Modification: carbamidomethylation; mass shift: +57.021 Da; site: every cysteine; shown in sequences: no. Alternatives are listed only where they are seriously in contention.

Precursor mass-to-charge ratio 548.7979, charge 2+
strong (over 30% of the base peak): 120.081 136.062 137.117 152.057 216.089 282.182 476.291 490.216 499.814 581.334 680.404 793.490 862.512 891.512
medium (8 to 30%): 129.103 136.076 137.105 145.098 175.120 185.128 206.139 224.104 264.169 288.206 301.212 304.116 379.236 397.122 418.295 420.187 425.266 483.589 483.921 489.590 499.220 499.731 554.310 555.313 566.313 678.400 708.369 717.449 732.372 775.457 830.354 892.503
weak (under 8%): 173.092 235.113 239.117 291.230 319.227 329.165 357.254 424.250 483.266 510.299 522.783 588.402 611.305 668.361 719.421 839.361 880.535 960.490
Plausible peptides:
1. K[Label:13C(6)15N(2)]S[Phospho]IVAVEPR[Label:13C(6)15N(4)] - 99%
Formula: C32[13C]12H80N7[15N]6O16P | Precursor error: +0.4 ppm | Cleavages seen: 7 of 8 | From protein: Zinc finger MYM-type protein 4 (ZMYM4, Q5VZL5) | Protein positions: 1180-1188 | Organism: Homo sapiens | Neutral mass: 1095.581 Da | Order not fixed by the main ion series: V6-E7
Peaks accounted for:
- 862.512: y8-H3PO4
- 282.182: y2
- 499.814: parent-H3PO4²⁺
- 793.490: y7
- 680.404: y6
- 581.334: y5
- 206.139: b2-H3PO4
- 185.128: y1
- 264.169: y2-H2O
- 717.449: b7-H3PO4
- 418.295: b4-H3PO4
- 304.116: b2
- 588.402: b6-H3PO4
- 319.227: b3-H3PO4
- 960.490: y8
- 510.299: y4
- 668.361: b6-H2O

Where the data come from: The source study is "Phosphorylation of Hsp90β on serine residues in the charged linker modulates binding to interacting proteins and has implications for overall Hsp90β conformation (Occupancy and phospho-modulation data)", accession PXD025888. The sample was taken from Homo sapiens. Acquisition was done on Orbitrap Fusion.